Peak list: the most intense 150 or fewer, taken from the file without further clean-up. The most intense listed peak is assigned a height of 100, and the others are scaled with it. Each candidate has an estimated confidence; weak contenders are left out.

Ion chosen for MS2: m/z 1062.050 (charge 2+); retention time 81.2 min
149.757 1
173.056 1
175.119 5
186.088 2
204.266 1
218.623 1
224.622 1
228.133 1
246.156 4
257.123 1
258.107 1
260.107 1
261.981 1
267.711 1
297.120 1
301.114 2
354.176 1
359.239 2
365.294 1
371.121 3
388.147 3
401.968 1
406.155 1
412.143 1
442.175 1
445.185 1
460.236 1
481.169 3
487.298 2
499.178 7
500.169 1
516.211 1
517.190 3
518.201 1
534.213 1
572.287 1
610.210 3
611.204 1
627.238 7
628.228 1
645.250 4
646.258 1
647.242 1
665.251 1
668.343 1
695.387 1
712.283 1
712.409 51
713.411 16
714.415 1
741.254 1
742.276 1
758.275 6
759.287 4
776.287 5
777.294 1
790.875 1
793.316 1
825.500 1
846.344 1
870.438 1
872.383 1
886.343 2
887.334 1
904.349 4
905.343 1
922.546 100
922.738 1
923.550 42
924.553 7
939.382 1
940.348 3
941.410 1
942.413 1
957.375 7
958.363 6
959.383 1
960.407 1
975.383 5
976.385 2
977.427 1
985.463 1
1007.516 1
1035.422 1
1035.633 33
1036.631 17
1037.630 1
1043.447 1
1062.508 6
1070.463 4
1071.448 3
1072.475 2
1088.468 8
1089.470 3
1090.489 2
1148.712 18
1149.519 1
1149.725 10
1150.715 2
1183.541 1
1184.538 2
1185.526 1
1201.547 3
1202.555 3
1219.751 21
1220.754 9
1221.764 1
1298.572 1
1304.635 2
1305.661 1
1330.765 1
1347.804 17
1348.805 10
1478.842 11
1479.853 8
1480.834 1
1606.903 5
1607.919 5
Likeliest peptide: ESDGQQMQALLPIPQQIAR
Reliability: firm, 99%
Bond coverage: 13 of 18
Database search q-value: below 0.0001
Protein match: Polyphosphate kinase (ppk, A1B1L3)
Measured neutral mass: 2122.085 Da
Matched peaks: 175.119 is y1, 246.156 is y2, 359.239 is y3, 487.298 is y4, 712.409 is y6, 825.500 is y7, 922.546 is y8, 1035.633 is y9, 1148.712 is y10, 1219.751 is y11, 1347.804 is y12, 1478.842 is y13, 1606.903 is y14, 517.190 is b5, 645.250 is b6, 776.287 is b7, 904.349 is b8, 975.383 is b9, 1088.468 is b10, 1201.547 is b11, 695.387 is y6-17, 371.121 is b4-18, 499.178 is b5-18, 627.238 is b6-18, 758.275 is b7-18, 886.343 is b8-18, 957.375 is b9-18, 958.363 is b9-17, 1070.463 is b10-18, 1071.448 is b10-17, 1183.541 is b11-18, 173.056 is int(DG), 186.088 is int(GQ), 257.123 is int(QQ), 260.107 is int(QM), 301.114 is int(DGQ), 354.176 is int(PQQ), 388.147 is int(SDGQ), 445.185 is int(GQQM), 646.258 is b6 iso1, 713.411 is y6 iso1, 714.415 is y6 iso2, 777.294 is b7 iso1, 923.550 is y8 iso1, 924.553 is y8 iso2, 976.385 is b9 iso1, 1036.631 is y9 iso1, 1037.630 is y9 iso2, 1089.470 is b10 iso1, 1202.555 is b11 iso1, 1220.754 is y11 iso1, 1221.764 is y11 iso2, 1348.805 is y12 iso1, 1479.853 is y13 iso1, 1607.919 is y14 iso1

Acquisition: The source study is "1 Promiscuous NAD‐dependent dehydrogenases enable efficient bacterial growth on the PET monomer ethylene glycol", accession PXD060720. The sample analysed here came from Paracoccus denitrificans SD1. The sample: material: cells. Proteins were subjected to digestion with trypsin. MS2 spectra: HCD, acquired on Orbitrap Exploris 480.